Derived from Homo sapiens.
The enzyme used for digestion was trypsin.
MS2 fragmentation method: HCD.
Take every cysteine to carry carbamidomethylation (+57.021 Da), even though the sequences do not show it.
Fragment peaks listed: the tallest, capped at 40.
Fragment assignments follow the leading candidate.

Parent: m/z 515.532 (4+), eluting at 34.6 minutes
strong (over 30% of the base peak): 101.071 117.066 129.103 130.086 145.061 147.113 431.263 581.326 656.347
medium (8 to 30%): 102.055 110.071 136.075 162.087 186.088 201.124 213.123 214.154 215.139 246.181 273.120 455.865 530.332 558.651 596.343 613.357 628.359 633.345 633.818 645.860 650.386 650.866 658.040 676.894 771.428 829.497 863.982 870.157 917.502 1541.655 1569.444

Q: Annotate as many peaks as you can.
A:
- 101.071: imm Q
- 102.055: imm E
- 117.066: a2
- 129.103: y1-H2O
- 130.086: y1-NH3
- 145.061: b2
- 147.113: y1
- 186.088: int(GQ)
- 246.181: y2
- 273.120: b3
- 431.263: y4
- 530.332: y5
- 558.651: y15+++
- 581.326: y11++
- 596.343: y16+++
- 656.347: b6
- 658.040: y18+++

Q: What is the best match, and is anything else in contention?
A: SGQIRNLESARVSMVGQVK
Match probability: 99%
Lower-ranked matches: -